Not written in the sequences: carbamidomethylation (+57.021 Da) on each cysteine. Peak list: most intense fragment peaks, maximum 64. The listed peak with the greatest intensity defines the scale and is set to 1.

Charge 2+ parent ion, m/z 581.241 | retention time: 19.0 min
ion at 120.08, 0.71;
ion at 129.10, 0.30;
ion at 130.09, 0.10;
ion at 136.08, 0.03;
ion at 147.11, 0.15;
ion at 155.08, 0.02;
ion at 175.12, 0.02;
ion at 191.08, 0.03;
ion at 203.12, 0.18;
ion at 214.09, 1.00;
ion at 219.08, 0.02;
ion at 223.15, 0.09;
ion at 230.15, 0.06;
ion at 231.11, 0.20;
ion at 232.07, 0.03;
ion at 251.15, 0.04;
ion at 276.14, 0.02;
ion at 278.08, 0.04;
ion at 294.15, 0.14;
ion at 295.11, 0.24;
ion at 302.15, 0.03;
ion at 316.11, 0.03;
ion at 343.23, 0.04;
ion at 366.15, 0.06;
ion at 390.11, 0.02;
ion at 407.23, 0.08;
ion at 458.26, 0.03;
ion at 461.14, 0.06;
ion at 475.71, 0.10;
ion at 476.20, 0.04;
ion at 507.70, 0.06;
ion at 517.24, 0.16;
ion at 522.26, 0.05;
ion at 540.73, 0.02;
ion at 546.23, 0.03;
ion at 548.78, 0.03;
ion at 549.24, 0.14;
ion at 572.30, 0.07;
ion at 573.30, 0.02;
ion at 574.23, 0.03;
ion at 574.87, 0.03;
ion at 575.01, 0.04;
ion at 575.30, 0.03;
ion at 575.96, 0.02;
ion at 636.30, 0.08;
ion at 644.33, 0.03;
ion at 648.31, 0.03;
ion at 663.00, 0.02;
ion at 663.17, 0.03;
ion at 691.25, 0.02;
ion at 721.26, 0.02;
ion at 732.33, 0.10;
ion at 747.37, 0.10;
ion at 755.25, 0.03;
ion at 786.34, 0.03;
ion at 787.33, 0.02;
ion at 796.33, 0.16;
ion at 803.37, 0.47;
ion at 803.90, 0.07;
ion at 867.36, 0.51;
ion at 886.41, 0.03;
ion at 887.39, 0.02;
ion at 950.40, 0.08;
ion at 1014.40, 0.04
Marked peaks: 120.08 immonium F | 867.36 y7 | 803.37 y7-64 | 129.10 y1-18 | 295.11 b2 | 231.11 b2-64 | 796.33 y6 | 147.11 y1 | 294.15 y2 | 549.24 prec-64(2+) | 475.71 y8-64(2+) | 130.09 y1-17 | 732.33 y6-64 | 636.30 y5 | 407.23 y3 | 950.40 y8-64 | 572.30 y5-64 | 366.15 b3 | 461.14 int. ACND | 507.70 y8(2+) | 230.15 y2-64 | 522.26 y4 | 1014.40 y8 | 343.23 y3-64 | 302.15 b3-64 | 458.26 y4-64 | 755.25 b6 | 390.11 int. CND | 276.14 y2-18
Likeliest peptide: FM[Oxidation]ACNDLM[Oxidation]K
Certainty: secure
Modified residues: oxidation on M2 and oxidation on M8
Formula: C47H76N12O16S3
Intensity explained: 63%
Bond coverage: 8 of 8
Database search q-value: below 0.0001
Measured neutral mass: 1160.467 Da
Residues whose order the peaks leave open: none

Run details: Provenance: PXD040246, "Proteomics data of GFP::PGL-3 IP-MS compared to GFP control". Sample source (organism): Caenorhabditis elegans. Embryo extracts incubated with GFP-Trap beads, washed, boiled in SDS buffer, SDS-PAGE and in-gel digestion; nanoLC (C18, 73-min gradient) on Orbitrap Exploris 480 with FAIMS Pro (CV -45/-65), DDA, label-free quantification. Conditions of this sample: material: embryos; treatment: heat stress (26 °C); extract: GFP-Trap immunoprecipitation. The peptides come from proteins digested with trypsin. Mass spectrometer Orbitrap Exploris 480, fragmentation HCD.